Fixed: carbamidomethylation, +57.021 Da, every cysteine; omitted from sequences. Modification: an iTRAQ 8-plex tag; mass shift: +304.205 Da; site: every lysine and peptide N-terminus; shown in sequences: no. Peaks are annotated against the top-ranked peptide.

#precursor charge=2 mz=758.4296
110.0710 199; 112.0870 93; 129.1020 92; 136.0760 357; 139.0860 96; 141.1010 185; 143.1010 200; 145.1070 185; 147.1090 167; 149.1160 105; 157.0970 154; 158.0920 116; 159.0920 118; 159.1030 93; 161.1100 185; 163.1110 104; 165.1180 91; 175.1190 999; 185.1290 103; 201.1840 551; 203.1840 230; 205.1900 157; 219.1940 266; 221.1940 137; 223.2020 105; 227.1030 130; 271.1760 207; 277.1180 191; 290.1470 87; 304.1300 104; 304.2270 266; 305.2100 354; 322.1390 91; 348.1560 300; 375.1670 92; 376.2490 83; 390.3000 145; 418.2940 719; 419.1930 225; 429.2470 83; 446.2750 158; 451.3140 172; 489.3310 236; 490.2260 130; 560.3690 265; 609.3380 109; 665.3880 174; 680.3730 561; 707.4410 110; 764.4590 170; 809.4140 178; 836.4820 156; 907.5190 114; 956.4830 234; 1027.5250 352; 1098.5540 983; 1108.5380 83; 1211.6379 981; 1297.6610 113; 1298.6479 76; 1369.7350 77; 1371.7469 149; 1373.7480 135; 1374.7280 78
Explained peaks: [(112.0870, "Imm-R-NH3"), (136.0760, "Imm-Y"), (158.0920, "y1-NH3"), (175.1190, "y1"), (185.1290, "AI internal"), (271.1760, "y2-NH3"), (277.1180, "FE internal"), (304.1300, "AYS-H2O internal"), (305.2100, "whole tag"), (322.1390, "AYS internal"), (348.1560, "AFE internal"), (390.3000, "a1"), (418.2940, "b1"), (419.1930, "AAFE internal"), (429.2470, "y4-NH3"), (446.2750, "y4"), (489.3310, "b2"), (560.3690, "b3"), (609.3380, "y5"), (680.3730, "y6"), (707.4410, "b4"), (809.4140, "y7"), (836.4820, "b5"), (907.5190, "b6"), (956.4830, "y8"), (1027.5250, "y9"), (1098.5540, "y10")]
Top candidate: IAAFEAYSAIR [0.99]
Molecular formula: C63[13C]7H110N17[15N]O19
Precursor error: +3.1 ppm
Intensity explained: 54%
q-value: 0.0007
Order taken from the database: S8-I10

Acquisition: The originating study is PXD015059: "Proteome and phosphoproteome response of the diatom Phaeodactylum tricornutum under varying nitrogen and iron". The specimen is from Phaeodactylum tricornutum. Conditions of this sample: material: cells. The protease here was trypsin. Measured on LTQ Orbitrap Velos.